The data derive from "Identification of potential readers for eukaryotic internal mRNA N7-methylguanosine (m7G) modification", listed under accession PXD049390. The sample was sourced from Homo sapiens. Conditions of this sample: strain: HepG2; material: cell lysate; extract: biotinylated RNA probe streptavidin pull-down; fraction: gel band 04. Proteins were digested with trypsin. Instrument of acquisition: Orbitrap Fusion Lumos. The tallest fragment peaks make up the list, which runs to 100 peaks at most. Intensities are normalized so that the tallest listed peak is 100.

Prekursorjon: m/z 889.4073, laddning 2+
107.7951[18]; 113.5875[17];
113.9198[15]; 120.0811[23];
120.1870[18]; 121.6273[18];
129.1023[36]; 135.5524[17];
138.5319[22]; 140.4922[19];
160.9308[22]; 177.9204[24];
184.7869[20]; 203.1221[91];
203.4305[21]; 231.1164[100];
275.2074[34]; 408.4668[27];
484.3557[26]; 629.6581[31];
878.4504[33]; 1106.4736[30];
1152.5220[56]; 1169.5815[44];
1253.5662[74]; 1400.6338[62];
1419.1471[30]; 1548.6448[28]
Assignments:
- y2, 275.2074
- y8, 878.4504
- y10, 1152.5220
- y11, 1253.5662
- y12, 1400.6338
- b2, 231.1164
- y1-H2O, 129.1023
- a2, 203.1221
- F immonium, 120.0811
Best hit: MVFFTC[Carbamidomethyl]NAC[Carbamidomethyl]GESVKK
Match confidence: very likely
PTMs: carbamidomethylation on C6 and carbamidomethylation on C9
Formula: C76H120N20O23S3
Calculated mass: 1776.7997 Da
Matched intensity: 53%
Bonds covered: 6 of 14
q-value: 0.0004
From protein: Cell growth-regulating nucleolar protein (LYAR, Q9NX58)
Residues: 1-15
Protein's organism: Homo sapiens
Measured neutral mass: 1776.800 Da